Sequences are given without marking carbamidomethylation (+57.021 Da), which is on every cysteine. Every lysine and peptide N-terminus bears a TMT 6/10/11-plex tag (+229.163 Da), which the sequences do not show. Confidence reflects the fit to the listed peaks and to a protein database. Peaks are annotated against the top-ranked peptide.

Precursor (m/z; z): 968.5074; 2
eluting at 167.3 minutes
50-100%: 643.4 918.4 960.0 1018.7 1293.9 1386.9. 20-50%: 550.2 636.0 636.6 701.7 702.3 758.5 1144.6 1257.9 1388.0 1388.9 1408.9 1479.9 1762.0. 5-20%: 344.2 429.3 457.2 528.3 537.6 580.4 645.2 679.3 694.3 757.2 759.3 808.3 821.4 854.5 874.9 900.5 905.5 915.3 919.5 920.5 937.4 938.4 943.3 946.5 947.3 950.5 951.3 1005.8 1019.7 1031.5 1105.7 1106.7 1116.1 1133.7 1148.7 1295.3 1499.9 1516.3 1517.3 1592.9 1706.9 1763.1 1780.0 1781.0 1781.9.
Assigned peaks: y4 (550.2), y5 +E (679.3), y7 +LL (905.5), y8 +L (1018.7), y9 +D (1133.7), y10 +C (1293.9), y11 +D (1408.9), y12 +A (1479.9), y13 +L (1592.9), b1 +N (344.2), b2 +L (457.2), b3 +A (528.3), b4 +D (643.4), b6 +CD (918.4), b7 +L (1031.5), b8 +L (1144.6), b9 +L (1257.9), b10 +E (1386.9), b11 +L (1499.9), b13 +FD (1762.0), b6-H2O (900.5), a2 (429.3), p-H2O(2+) (960.0), b6 M+1 (919.5), y8 M+1 (1019.7), b10 M+1 (1388.0), b13 M+1 (1763.1)
Top hit: NLADCDLLLELFDR (confidence 99%)
Modified residues: only the fixed ones
Molecular formula: C82[13C]4H139N20[15N]O27S
Monoisotopic mass: 1934.9975 Da
Error: +1.4 ppm
Cleavages seen: 12 of 13
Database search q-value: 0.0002
Protein match: C2 domain-containing protein (PAPYR_905, A0ABQ8UT28)
Residues: 687-700

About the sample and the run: The sample was prepared from Paratrimastix pyriformis. The sample: material: cells; tmt channels: differential centrifugation subcellular fractions (LOPIT). Proteolysis was carried out with trypsin. Run on Orbitrap Fusion, fragmented with CID. MS2 resolution: low (0.5 m/z tolerance).